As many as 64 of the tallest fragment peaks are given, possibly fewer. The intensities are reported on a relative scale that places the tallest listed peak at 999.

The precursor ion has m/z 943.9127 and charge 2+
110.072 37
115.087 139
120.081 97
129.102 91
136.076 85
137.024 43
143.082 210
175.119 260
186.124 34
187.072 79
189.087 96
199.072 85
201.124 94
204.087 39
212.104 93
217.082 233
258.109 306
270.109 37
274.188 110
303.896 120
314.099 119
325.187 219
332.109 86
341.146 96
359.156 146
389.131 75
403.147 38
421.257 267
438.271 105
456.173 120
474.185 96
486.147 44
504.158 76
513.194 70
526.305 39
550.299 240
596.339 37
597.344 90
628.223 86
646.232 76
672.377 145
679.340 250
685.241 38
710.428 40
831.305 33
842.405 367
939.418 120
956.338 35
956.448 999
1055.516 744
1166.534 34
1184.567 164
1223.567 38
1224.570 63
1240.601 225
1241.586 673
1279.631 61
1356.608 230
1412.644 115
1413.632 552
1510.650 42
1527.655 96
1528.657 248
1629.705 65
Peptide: AADTDGDGQ[Deamidated]VNYEEFVR - 0.90
Share of listed intensity explained: 79%
Protein's organism: Homo sapiens
Order taken from the database: none
Ions assigned:
a2	115.087
immonium F	120.081
immonium Y	136.076
b2	143.082
y1	175.119
int AD	187.072
int DT-CO	189.087
int DT-H2O	199.072
int DT	217.082
b3	258.109
y2	274.188
int DTD-H2O	314.099
int DTD	332.109
b4-H2O	341.146
b4	359.156
int DTDG	389.131
int ADTD	403.147
y3	421.257
b5-H2O	456.173
b5	474.185
b6-H2O	513.194
y4	550.299
b7-H2O	628.223
b7	646.232
y5	679.340
b8-H2O	685.241
y6	842.405
y7-NH3	939.418
y7	956.448
y8	1055.516
y9	1184.567
y10-H2O	1223.567
y10	1241.586
y11	1356.608
y12	1413.632
y13-H2O	1510.650
y13	1528.657
y14	1629.705

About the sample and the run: Sample species: Homo sapiens. Sample details: material: stimulated saliva; extract: LysC and trypsin digest; method: nano-LC C18 reversed phase, Q Exactive HF, top12 DDA HCD. The enzyme used for digestion was trypsin. Fragment ions were generated by HCD.